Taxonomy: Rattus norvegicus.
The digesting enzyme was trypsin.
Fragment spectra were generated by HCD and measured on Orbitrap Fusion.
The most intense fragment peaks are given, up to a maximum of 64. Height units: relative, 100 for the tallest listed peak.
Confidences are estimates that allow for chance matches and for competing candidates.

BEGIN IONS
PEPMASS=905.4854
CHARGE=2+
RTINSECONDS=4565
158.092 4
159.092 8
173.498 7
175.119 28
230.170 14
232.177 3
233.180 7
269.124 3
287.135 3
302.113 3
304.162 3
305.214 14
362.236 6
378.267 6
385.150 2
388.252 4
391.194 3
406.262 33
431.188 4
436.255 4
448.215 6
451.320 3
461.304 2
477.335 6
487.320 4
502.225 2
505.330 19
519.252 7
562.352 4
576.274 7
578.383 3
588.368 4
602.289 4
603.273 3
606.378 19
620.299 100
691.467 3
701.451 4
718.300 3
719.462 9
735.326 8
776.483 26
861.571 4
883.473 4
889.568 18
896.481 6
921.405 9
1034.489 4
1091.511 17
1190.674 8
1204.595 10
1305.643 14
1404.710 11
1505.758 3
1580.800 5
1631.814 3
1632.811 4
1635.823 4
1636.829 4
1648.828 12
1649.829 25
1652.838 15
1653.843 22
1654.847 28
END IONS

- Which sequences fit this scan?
  #1 [TMTpro]-TVTLGIWDTAGSER, probability 0.99

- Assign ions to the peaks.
  y1-NH3 158.092 | immonium W 159.092 | y1 175.119 | y2-NH3 287.135 | int(WD) 302.113 | y2 304.162 | intact tag 305.214 | a1 378.267 | y3 391.194 | b1 406.262 | y4-NH3 431.188 | y4 448.215 | a2 477.335 | b2-H2O 487.320 | y5-NH3 502.225 | b2 505.330 | y5 519.252 | a3 578.383 | b3-H2O 588.368 | y6-H2O 602.289 | y6-NH3 603.273 | b3 606.378 | y6 620.299 | a4 691.467 | b4-H2O 701.451 | y7-NH3 718.300 | b4 719.462 | y7 735.326 | b5 776.483 | a6 861.571 | b6 889.568 | p-H2O^2 896.481 | y8 921.405 | y9 1034.489 | y10 1091.511 | b8 1190.674 | y11 1204.595 | y12 1305.643 | y13 1404.710

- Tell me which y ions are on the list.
  y1, y2, y3, y4, y5, y6, y7, y8, y9, y10, y11, y12 and y13.

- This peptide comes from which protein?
  RAB24, member RAS oncogene family (Rab24, A0A096MKB0), residues 56 to 69.

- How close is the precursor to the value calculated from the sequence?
  Taking 905.4869 as the calculated m/z, the error equals -1.7 ppm.

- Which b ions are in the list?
  b1, b2, b3, b4, b5, b6 and b8.